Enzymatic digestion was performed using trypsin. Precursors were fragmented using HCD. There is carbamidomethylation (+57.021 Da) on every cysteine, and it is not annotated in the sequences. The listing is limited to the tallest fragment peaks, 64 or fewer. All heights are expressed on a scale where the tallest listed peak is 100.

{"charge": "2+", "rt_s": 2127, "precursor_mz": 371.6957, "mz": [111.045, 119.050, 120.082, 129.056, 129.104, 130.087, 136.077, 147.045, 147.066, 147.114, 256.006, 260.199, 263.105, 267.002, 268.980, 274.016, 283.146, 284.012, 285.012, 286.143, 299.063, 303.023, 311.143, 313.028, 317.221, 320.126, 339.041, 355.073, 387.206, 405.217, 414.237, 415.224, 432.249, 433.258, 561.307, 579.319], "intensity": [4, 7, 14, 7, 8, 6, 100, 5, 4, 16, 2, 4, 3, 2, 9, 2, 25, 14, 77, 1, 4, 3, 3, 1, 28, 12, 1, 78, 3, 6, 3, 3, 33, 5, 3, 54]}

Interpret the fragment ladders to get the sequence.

A precursor at m/z 371.6957 with charge 2+ means a neutral mass of 741.377 Da.

Reading the y ions from the C-terminus, with water plus a proton (19.018) as the start:
y1 147.114: +128.096 = K
y2 260.199: +113.085 = L/I
y3 317.221: +57.022 = G
y4 432.249: +115.028 = D
y5 579.319: +147.070 = F
From the final y ion to the full peptide (MH+): 163.07 = Y

Match: YFDGLK, calculated mass 741.370 Da. The steps do not tell L from I, so the letters chosen there are not shown by the ladders.

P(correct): 0.90
Close rivals: YFDGIK 0.05
What each peak is for the leading candidate: [(136.077, "immonium Y"), (579.319, "y5"), (432.249, "y4"), (317.221, "y3"), (283.146, "a2"), (147.114, "y1"), (120.082, "immonium F"), (320.126, "internal FDG"), (129.104, "y1-H2O"), (130.087, "y1-NH3"), (260.199, "y2"), (561.307, "y5-H2O"), (414.237, "y4-H2O"), (263.105, "internal FD"), (311.143, "b2"), (415.224, "y4-NH3"), (286.143, "internal DGL")]